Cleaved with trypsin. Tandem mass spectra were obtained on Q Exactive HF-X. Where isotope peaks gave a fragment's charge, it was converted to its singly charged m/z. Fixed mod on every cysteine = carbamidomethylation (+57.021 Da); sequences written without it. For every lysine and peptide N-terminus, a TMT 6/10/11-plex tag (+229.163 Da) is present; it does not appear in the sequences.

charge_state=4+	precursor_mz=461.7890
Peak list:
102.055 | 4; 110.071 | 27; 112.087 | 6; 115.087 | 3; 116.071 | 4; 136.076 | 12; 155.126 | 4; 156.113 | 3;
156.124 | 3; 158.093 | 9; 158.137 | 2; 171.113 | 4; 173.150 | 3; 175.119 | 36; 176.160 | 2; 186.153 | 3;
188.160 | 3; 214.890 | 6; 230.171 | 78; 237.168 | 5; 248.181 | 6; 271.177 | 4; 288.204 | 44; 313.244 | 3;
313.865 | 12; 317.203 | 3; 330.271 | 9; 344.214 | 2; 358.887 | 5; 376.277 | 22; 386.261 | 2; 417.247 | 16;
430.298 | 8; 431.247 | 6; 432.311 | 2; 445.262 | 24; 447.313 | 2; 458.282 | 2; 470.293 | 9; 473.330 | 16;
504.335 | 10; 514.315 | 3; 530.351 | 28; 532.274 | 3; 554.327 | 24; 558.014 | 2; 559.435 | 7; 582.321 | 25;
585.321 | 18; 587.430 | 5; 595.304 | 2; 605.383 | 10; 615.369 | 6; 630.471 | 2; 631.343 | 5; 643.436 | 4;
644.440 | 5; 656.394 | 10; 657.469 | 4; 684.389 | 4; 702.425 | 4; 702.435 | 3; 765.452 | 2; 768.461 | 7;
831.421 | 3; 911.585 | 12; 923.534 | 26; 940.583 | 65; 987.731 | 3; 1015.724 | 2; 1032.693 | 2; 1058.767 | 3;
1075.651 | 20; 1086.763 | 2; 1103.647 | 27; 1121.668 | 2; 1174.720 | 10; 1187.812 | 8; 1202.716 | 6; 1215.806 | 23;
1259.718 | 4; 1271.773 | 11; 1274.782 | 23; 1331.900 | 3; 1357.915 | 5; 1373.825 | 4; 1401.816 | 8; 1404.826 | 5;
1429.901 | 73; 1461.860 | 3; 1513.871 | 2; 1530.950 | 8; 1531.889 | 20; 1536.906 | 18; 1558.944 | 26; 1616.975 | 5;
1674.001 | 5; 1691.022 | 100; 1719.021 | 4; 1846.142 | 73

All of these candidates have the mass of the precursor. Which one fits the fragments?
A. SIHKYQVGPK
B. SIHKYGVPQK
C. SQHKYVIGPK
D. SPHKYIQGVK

C, that is, SQHKYVIGPK.

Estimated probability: 99%
Fragment annotation:
  110.071 immonium H
  136.076 immonium Y
  230.171 cleaved tag
  237.168 y2++
  313.865 b4+++
  317.203 b1
  376.277 y1
  445.262 b2
  470.293 b4++
  473.330 y2
  530.351 y3
  554.327 a3
  582.321 b3
  643.436 y4